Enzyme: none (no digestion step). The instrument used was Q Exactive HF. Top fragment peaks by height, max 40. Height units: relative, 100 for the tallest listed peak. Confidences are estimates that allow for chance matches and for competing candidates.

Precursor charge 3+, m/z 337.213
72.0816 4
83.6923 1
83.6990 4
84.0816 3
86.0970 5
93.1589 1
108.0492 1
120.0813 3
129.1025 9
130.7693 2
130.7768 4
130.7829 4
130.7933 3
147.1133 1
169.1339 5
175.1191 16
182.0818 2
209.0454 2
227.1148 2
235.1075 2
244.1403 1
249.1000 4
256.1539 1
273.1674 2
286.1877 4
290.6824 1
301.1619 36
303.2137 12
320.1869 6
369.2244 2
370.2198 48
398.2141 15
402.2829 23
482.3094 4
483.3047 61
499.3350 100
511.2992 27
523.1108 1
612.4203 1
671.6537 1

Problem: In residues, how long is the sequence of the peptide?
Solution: A total of 9 residues.

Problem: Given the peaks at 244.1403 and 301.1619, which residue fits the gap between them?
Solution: The interval measures 57.0216 and matches glycine (G), residue mass 57.0215.

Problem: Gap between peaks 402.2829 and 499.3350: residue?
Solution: Between the peaks lies a gap of 97.0521, matching proline (P), for which the residue mass is 97.0528.

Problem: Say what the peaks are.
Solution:
m/z 499.3350: y4
m/z 483.3047: a5
m/z 370.2198: a4
m/z 301.1619: b3
m/z 511.2992: b5
m/z 402.2829: y3
m/z 175.1191: y1
m/z 398.2141: b4
m/z 303.2137: y2
m/z 86.0970: imm(L/I)
m/z 482.3094: y4-NH3
m/z 286.1877: y2-NH3
m/z 72.0816: imm(V)
m/z 84.0816: imm(K-NH3)
m/z 273.1674: a3
m/z 227.1148: b2-NH3
m/z 612.4203: y5
m/z 256.1539: b5^2
m/z 244.1403: b2

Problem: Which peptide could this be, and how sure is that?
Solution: SRGPLPVKR (very high)